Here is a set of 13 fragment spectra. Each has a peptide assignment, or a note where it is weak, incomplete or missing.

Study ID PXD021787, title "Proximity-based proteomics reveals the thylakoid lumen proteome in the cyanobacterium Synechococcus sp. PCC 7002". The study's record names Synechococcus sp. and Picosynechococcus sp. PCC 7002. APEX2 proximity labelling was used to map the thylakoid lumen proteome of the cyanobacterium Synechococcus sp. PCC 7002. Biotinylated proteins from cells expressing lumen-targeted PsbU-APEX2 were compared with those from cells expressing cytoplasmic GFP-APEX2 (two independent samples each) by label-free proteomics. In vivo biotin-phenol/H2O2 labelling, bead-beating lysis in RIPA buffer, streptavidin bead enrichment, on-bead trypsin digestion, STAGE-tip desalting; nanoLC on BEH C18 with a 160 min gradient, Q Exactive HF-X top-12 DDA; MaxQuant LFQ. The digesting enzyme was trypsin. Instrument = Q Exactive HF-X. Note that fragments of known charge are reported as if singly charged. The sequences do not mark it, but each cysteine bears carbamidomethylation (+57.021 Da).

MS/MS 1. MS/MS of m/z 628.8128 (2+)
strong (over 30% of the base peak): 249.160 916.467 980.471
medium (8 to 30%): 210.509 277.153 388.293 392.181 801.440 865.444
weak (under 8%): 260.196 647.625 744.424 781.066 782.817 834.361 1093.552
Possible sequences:
1. YLDGSAM[Oxidation]DKLK, probability 99%
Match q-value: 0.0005
Ions assigned:
249.160	a2
980.471	y9
916.467	y9-CH4SO
277.153	b2
865.444	y8
801.440	y8-CH4SO
392.181	b3
388.293	y3
1093.552	y10
744.424	y7-CH4SO
260.196	y2

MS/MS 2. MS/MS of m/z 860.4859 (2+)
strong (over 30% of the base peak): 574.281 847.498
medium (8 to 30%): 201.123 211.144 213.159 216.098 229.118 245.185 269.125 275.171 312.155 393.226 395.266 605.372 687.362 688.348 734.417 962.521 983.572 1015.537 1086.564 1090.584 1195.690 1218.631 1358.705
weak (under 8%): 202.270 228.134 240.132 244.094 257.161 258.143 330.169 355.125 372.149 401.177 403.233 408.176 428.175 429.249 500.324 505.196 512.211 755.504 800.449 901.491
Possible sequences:
1. AIAHVLEIDQQGTVIL, probability 99%
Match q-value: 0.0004
Ions assigned:
847.498	b8
734.417	b7
1090.584	b10
962.521	b9
245.185	y2
1358.705	b13-H2O
393.226	b4
1218.631	b11
605.372	b6
372.149	internal-DQQ
240.132	internal-GTV-H2O
258.143	internal-GTV

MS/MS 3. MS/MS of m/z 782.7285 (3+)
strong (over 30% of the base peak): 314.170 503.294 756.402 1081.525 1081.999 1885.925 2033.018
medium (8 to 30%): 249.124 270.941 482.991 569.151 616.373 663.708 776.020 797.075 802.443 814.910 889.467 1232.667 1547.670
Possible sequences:
1. LAEFGTVYRYEQSGELGGLTR, probability 90%
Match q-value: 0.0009
Ions assigned:
1885.925	y17
2033.018	y18
1081.525	y19++
503.294	y5
314.170	b3
889.467	y9
814.910	y14++
616.373	y6
802.443	y8

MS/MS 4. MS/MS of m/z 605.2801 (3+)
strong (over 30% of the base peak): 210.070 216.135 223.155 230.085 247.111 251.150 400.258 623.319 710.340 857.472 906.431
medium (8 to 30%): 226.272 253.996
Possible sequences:
1. HLEGCLQEHSGEYVR, probability 60%
Ions assigned:
251.150	b2
710.340	b6
223.155	a2
623.319	y5

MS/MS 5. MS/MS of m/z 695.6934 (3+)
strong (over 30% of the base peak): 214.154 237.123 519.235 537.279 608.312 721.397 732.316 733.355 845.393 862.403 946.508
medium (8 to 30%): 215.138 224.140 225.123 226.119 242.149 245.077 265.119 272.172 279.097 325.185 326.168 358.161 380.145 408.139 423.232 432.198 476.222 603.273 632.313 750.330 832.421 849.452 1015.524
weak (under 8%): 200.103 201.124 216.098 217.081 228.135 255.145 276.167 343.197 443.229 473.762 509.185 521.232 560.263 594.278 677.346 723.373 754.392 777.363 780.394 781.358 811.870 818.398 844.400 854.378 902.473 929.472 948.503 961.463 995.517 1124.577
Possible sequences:
1. AIAQLQELGAEVETISCPR, probability 90%
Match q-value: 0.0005
Ions assigned:
519.235	y4
862.403	y7
845.393	y7-NH3
733.355	y6
242.149	internal-LGA
432.198	y3
632.313	y5
272.172	y2
255.145	y2-NH3
844.400	y7-H2O
961.463	y8
1124.577	b11
754.392	b7

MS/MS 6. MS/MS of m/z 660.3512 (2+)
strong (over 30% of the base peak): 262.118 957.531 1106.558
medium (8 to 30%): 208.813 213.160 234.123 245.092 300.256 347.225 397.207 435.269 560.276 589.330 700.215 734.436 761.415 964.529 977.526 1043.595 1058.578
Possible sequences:
1. NFTPVTASIVDR, probability 90%
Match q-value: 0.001
Ions assigned:
957.531	y9
262.118	b2
245.092	b2-NH3
761.415	y7
234.123	a2
589.330	y5
213.160	internal-IV
1058.578	y10

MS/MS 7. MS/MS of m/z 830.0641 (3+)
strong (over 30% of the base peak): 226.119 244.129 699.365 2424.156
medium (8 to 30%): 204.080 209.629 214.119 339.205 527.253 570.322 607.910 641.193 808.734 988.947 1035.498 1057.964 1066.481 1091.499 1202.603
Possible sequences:
1. AATLGFVDLM[Oxidation]REDYVEEDRSR, probability 90%
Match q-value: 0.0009
Ions assigned:
244.129	b3
226.119	b3-H2O
808.734	precursor-CH4SO+++
1066.481	y17++
1057.964	y17-NH3++
527.253	y8++
209.629	y3++
1035.498	b10
339.205	b4-H2O

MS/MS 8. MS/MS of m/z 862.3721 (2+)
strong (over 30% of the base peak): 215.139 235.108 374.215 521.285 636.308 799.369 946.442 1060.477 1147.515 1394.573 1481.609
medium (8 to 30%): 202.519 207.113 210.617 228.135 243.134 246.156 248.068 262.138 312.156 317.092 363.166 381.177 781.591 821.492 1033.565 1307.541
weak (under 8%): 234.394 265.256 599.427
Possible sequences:
1. EISSCSNFYDFQAR, probability 99%
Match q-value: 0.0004
Ions assigned:
215.139	a2
799.369	y6
1481.609	y12
1147.515	y9
521.285	y4
1060.477	y8
636.308	y5
946.442	y7
1394.573	y11
374.215	y3
312.156	b3-H2O
1307.541	y10
243.134	b2
246.156	y2
248.068	internal-SC

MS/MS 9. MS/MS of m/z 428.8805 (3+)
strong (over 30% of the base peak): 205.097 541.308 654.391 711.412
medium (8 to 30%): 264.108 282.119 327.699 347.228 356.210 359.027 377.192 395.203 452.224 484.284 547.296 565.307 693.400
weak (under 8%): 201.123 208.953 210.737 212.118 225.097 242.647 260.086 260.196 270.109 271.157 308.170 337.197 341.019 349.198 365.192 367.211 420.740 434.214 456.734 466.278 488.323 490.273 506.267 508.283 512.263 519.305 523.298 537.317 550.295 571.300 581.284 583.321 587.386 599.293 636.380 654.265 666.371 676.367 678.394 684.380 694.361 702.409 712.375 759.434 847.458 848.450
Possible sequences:
1. SGDISM[Oxidation]KEFVR, probability 90%
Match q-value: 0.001
Ions assigned:
599.293	y10++
550.295	y4
456.734	y7++
678.394	y5
260.086	b3

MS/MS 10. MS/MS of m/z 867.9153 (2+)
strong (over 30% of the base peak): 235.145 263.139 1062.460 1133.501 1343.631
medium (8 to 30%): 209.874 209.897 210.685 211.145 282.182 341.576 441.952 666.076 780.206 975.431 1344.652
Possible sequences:
1. VYEPIASTSTNDFYK, probability 90%
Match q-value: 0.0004
Ions assigned:
235.145	a2
1133.501	y10
263.139	b2
1343.631	y12
1062.460	y9
975.431	y8

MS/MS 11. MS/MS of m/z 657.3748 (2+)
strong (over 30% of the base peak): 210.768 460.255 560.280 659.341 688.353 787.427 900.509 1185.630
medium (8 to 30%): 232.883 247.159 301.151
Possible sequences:
1. KGDLLVEVGAGQK, probability 99%
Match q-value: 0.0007
Ions assigned:
900.509	y9
688.353	y7
787.427	y8
460.255	y5
1185.630	y12
301.151	b3

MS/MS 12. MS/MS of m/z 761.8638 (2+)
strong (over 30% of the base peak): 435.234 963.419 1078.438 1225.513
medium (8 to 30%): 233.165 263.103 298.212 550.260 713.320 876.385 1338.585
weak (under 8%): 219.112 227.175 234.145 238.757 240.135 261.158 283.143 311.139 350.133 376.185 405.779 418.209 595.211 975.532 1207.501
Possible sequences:
1. ALIFDSYYDPYR, probability 99%
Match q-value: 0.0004
Ions assigned:
435.234	y3
1225.513	y9
1078.438	y8
963.419	y7
298.212	b3
233.165	internal-IF-CO
713.320	y5
1338.585	y10
550.260	y4
876.385	y6
263.103	internal-FD
418.209	y3-NH3
376.185	internal-IFD
227.175	internal-LI
1207.501	y9-H2O
261.158	internal-IF
350.133	internal-FDS

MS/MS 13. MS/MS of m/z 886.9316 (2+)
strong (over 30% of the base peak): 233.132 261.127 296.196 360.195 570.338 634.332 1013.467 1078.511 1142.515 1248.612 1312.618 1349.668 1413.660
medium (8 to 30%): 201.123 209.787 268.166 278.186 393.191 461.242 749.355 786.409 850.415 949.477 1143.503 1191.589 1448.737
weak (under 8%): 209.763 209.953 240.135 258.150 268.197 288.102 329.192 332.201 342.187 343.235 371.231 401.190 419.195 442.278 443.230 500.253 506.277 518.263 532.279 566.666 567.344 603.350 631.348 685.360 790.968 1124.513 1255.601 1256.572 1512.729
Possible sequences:
1. M[Oxidation]LVTGIEYTDGAIAM[Oxidation]R, probability 99%
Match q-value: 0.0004
Ions assigned:
360.195	b3
261.127	b2
233.132	a2
1413.660	y13
1349.668	y13-CH4SO
1078.511	y10-CH4SO
1013.467	y9
1142.515	y10
1312.618	y12
570.338	y6-CH4SO
296.196	b3-CH4SO
634.332	y6
949.477	y9-CH4SO
850.415	y8
1448.737	y14-CH4SO
393.191	y3
786.409	y8-CH4SO
749.355	y7
461.242	b4
201.123	internal-VT
518.263	b5
685.360	y7-CH4SO
1512.729	y14
1255.601	y11
329.192	y3-CH4SO
500.253	b5-H2O
506.277	y4
603.350	a6
443.230	b4-H2O
442.278	y4-CH4SO
631.348	b6
371.231	internal-LVTG
332.201	a3
1124.513	y10-H2O
342.187	b3-H2O